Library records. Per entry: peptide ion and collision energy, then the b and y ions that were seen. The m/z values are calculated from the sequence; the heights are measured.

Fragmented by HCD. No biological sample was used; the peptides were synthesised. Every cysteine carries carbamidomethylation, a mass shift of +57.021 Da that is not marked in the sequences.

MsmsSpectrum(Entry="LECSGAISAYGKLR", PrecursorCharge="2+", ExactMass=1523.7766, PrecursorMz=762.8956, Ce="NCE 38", peak_list=[
    (175.119, 21, "y1"),
    (243.134, 29, "b2"),
    (288.203, 6, "y2"),
    (397.730, 2, "y7 2+"),
    (403.165, 10, "b3"),
    (416.298, 3, "y3"),
    (473.319, 17, "y4"),
    (518.301, 1, "y10 2+"),
    (561.817, 2, "y11 2+"),
    (618.255, 3, "b6"),
    (636.383, 19, "y5"),
    (641.832, 4, "y12 2+"),
    (706.354, 2, "y13 2+"),
    (707.420, 23, "y6"),
    (794.452, 100, "y7"),
    (907.536, 51, "y8"),
    (978.573, 21, "y9"),
    (1035.595, 45, "y10"),
    (1122.627, 51, "y11"),
    (1282.657, 30, "y12"),
    (1411.700, 3, "y13")
])

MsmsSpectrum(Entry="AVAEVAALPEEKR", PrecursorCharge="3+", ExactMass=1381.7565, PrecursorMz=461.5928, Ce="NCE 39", peak_list=[
    (171.113, 97, "b2"),
    (175.119, 48, "y1"),
    (242.150, 45, "b3"),
    (303.214, 44, "y2"),
    (329.680, 55, "y5 2+"),
    (371.193, 22, "b4"),
    (386.222, 7, "y6 2+"),
    (421.740, 1, "y7 2+"),
    (432.257, 16, "y3"),
    (457.259, 3, "y8 2+"),
    (541.298, 1, "b6"),
    (561.299, 11, "y4"),
    (658.352, 100, "y5"),
    (771.436, 20, "y6"),
    (842.473, 28, "y7"),
    (913.510, 32, "y8"),
    (1012.579, 9, "y9")
])

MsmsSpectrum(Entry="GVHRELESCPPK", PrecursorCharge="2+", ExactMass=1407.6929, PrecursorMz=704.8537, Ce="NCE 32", peak_list=[
    (147.113, 4, "y1"),
    (244.166, 24, "y2"),
    (294.156, 4, "b3"),
    (341.218, 100, "y3"),
    (411.217, 4, "b7 2+"),
    (450.257, 4, "b4"),
    (454.733, 2, "b8 2+"),
    (501.249, 5, "y4"),
    (534.748, 18, "b9 2+"),
    (579.300, 4, "b5"),
    (583.275, 5, "b10 2+"),
    (588.281, 7, "y5"),
    (626.809, 5, "y10 2+"),
    (692.384, 5, "b6"),
    (717.324, 4, "y6"),
    (821.426, 15, "b7"),
    (908.458, 5, "b8"),
    (959.450, 5, "y8"),
    (1068.489, 44, "b9")
])